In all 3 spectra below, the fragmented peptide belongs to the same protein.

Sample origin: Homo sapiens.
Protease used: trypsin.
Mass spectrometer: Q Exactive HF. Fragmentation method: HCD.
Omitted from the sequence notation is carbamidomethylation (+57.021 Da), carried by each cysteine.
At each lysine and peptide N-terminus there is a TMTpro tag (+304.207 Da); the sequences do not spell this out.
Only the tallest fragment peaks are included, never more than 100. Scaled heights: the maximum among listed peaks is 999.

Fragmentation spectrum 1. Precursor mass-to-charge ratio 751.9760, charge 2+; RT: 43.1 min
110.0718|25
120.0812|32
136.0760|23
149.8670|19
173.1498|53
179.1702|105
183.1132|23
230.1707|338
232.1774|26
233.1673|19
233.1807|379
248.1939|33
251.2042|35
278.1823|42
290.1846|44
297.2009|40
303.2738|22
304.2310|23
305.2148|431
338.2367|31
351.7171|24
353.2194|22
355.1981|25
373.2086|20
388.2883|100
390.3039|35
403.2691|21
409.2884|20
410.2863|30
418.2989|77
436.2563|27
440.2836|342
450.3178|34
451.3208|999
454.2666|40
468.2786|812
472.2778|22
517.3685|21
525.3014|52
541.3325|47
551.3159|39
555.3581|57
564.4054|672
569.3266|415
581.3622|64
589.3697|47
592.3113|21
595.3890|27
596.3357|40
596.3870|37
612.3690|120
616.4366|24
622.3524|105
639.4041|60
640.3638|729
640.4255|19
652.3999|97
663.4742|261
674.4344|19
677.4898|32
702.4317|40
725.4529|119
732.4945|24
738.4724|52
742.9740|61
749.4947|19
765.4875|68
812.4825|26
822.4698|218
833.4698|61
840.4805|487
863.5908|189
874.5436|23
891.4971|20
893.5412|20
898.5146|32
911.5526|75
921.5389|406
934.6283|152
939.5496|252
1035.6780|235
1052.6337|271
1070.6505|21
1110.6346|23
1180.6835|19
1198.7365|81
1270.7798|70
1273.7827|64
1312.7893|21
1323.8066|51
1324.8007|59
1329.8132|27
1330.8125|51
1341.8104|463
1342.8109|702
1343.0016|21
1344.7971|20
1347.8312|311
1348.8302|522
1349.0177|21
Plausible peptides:
1. YTAISVIK (98%)
Fragment ions:
immonium Y	136.0760
intact tag	305.2148
internal-TAIS	373.2086
a1	440.2836
y1	451.3208
b1	468.2786
a2	541.3325
b2-H2O	551.3159
y2	564.4054
b2	569.3266
a3	612.3690
b3-H2O	622.3524
b3	640.3638
y3	663.4742
y4-H2O	732.4945
parent-H2O^2	742.9740
a5	812.4825
b5-H2O	822.4698
b5	840.4805
y5	863.5908
a6	911.5526
b6-H2O	921.5389
y6	934.6283
b6	939.5496
y7	1035.6780
b7	1052.6337

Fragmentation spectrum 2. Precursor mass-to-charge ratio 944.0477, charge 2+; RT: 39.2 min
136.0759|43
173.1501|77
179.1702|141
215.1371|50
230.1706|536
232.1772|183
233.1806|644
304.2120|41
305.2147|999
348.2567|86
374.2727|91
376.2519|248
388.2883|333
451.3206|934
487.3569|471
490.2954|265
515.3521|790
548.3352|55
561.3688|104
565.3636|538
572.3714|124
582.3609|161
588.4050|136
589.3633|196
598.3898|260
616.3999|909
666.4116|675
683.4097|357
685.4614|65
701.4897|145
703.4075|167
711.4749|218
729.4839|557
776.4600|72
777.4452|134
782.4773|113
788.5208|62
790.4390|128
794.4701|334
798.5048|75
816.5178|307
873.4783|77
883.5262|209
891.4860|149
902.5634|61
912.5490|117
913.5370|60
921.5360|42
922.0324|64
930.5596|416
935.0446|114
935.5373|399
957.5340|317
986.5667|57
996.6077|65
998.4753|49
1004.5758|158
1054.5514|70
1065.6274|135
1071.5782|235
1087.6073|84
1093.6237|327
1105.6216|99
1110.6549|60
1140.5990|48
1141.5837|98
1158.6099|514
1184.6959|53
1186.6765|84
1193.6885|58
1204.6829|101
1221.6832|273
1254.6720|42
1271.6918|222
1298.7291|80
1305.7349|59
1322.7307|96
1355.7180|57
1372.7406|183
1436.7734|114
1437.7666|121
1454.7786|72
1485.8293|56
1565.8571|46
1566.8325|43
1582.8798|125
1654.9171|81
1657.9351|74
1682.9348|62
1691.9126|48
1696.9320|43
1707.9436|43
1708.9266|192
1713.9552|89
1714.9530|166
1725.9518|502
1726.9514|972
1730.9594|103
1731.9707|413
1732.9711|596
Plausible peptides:
1. ANVNSTITVTMK (99%)
Fragment ions:
intact tag	305.2147
a1	348.2567
b1	376.2519
y1	451.3206
b2	490.2954
a3	561.3688
y2	582.3609
b3	589.3633
y3	683.4097
b4	703.4075
y4	782.4773
b5	790.4390
b6-H2O	873.4783
y5	883.5262
b6	891.4860
parent-H2O^2	935.0446
parent-NH3^2	935.5373
b7-H2O	986.5667
y6	996.6077
b7	1004.5758
b8-H2O	1087.6073
b8	1105.6216
y8	1184.6959
b9-H2O	1186.6765
b9	1204.6829
y9	1298.7291
b10	1305.7349
b11	1436.7734
b11 M+1	1437.7666
Probable co-eluting peptide: PLTLSNYQTNK (2+, m/z 944.05): b2 515.3521, y2 565.3636, b3 616.3999, y3 666.4116, b4 729.4839, y4 794.4701, b5 816.5178, b6 930.5596, y5 957.5340, y6 1071.5782, b7 1093.6237, y7 1158.6099, b8 1221.6832, y8 1271.6918, b9 1322.7307, y9 1372.7406, y10 1485.8293

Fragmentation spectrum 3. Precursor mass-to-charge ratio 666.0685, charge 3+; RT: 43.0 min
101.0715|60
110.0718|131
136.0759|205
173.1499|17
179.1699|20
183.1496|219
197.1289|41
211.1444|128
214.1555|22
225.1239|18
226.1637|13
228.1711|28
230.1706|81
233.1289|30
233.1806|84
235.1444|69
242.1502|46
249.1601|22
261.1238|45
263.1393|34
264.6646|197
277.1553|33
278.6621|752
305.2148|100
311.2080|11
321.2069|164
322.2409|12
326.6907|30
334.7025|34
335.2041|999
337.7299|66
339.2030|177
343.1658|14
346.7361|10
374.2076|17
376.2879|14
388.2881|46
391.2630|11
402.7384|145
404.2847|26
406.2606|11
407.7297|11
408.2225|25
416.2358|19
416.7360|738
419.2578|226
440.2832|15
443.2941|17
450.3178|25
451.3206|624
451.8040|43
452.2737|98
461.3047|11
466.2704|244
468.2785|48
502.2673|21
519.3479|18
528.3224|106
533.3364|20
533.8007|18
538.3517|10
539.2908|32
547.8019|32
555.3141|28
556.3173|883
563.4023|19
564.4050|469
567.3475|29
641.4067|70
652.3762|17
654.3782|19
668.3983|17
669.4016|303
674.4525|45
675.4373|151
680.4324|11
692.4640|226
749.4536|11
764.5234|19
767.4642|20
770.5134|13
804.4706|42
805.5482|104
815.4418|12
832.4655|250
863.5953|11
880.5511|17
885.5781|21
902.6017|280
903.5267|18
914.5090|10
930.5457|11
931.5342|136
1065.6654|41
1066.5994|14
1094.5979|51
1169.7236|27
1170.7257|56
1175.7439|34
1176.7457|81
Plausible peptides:
1. NHLYVYPLQLK (99%)
Fragment ions:
immonium Q	101.0715
immonium H	110.0718
immonium Y	136.0759
internal-PL-CO	183.1496
internal-PL	211.1444
internal-LQ-CO	214.1555
y1^2	226.1637
internal-YP-CO	233.1289
internal-YV-CO	235.1444
internal-LQ	242.1502
internal-LY-CO	249.1601
internal-YP	261.1238
internal-YV	263.1393
internal-LY	277.1553
b2^2	278.6621
intact tag	305.2148
b3-NH3^2	326.6907
b3^2	335.2041
internal-PLQ	339.2030
y3^2	346.7361
internal-YPL	374.2076
a1	391.2630
b4-H2O^2	407.7297
b4-NH3^2	408.2225
b4^2	416.7360
b1	419.2578
y5-NH3^2	443.2941
y1	451.3206
y5^2	451.8040
b5^2	466.2704
internal-YPLQ	502.2673
a2	528.3224
y6^2	533.3364
b2-NH3	539.2908
b6^2	547.8019
b2	556.3173
y2	564.4050
a3	641.4067
b3-NH3	652.3762
b3	669.4016
y3-H2O	674.4525
y3-NH3	675.4373
y3	692.4640
a4	804.4706
y4	805.5482
b4-NH3	815.4418
b4	832.4655
y5-NH3	885.5781
y5	902.6017
b5-NH3	914.5090
b5	931.5342
y6	1065.6654
a6	1066.5994
b6	1094.5979

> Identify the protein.
Dedicator of cytokinesis protein 11 (DOCK11, Q5JSL3).